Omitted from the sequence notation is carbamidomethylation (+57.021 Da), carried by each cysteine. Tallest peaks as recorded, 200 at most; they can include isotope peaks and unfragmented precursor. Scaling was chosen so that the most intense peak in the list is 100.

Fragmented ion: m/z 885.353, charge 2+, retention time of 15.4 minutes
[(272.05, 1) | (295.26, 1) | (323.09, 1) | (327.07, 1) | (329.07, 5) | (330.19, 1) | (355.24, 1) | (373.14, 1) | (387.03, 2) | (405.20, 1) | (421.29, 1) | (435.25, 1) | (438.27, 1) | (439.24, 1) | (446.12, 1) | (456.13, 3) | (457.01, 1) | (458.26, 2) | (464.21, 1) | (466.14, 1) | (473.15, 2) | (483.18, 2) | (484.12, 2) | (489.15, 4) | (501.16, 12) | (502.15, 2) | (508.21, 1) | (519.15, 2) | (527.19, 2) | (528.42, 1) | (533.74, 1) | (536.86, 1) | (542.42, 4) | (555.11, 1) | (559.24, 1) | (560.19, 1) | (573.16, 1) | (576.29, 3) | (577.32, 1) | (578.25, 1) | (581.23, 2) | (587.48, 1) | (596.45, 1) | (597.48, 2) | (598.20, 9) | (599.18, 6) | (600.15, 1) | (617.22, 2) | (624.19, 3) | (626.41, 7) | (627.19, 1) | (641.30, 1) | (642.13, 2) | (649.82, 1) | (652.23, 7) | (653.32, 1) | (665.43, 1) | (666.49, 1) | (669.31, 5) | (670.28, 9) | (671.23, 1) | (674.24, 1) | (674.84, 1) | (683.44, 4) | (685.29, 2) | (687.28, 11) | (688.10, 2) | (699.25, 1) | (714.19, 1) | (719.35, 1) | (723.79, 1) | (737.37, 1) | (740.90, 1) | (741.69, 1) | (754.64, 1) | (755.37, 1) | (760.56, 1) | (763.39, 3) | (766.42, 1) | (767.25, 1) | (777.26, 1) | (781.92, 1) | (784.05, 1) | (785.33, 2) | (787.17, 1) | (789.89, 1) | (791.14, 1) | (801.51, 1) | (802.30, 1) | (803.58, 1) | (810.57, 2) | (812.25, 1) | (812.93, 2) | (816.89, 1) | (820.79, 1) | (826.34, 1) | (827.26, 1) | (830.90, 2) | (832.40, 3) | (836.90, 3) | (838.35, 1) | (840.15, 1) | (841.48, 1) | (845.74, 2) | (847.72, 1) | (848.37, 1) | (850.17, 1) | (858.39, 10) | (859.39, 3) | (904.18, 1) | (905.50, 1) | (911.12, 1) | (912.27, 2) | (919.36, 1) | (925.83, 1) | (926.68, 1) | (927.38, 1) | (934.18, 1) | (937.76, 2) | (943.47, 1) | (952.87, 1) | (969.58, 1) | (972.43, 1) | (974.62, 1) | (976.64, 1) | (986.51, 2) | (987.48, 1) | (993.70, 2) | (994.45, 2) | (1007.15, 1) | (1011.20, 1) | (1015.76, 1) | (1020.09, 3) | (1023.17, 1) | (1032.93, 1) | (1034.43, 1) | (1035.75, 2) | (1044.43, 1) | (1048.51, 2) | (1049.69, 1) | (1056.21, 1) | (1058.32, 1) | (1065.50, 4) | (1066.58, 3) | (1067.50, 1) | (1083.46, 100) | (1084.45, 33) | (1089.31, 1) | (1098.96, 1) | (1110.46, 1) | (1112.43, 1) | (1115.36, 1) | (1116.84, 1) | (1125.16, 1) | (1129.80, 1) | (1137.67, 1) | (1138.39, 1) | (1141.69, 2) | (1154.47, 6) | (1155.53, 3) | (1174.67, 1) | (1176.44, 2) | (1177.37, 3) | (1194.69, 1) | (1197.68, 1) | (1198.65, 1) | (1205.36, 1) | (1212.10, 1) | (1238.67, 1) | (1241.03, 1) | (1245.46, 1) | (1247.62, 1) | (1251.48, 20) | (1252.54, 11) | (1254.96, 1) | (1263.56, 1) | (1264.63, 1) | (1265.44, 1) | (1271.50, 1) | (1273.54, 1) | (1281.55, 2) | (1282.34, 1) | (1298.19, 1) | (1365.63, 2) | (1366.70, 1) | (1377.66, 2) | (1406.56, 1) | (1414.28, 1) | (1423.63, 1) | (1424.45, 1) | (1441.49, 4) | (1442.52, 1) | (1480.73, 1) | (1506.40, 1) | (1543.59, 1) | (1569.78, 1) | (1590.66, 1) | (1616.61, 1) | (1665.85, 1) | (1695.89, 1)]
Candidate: ECDNPAPQN[Ammonia-loss]GGASCPGR
Certainty: 70%
Could also be: other, probability 30%
Labelled peaks:
* 329.07 = y3
* 489.15 = y4
* 501.16 = b4-H2O
* 519.15 = b4
* 542.42 = y11++
* 576.29 = y5
* 577.32 = y5 isotope
* 598.20 = b5-H2O
* 626.41 = y13++
* 669.31 = b6-H2O
* 670.28 = b6-NH3
* 671.23 = b6-NH3 isotope
* 683.44 = y14++
* 687.28 = b6
* 688.10 = b6 isotope
* 858.39 = y9
* 859.39 = y9 isotope
* 912.27 = b8
* 986.51 = y10
* 987.48 = y10 isotope
* 1065.50 = y11-H2O
* 1066.58 = y11-H2O isotope
* 1083.46 = y11
* 1084.45 = y11 isotope
* 1154.47 = y12
* 1155.53 = y12 isotope
* 1176.44 = b12-H2O
* 1177.37 = b12-NH3
* 1251.48 = y13
* 1252.54 = y13 isotope
* 1281.55 = b13
* 1441.49 = b14
* 1442.52 = b14 isotope

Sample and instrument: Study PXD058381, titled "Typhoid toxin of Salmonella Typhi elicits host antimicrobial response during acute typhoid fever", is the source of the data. Species sampled: Homo sapiens. Experimental condition: material: blood plasma, immunodepleted of 14 abundant proteins. The proteins were cleaved with trypsin. Peptides were fragmented with CID and the spectra were recorded on LTQ Orbitrap Elite. Low-resolution MS/MS; allow 0.5 m/z on fragment masses.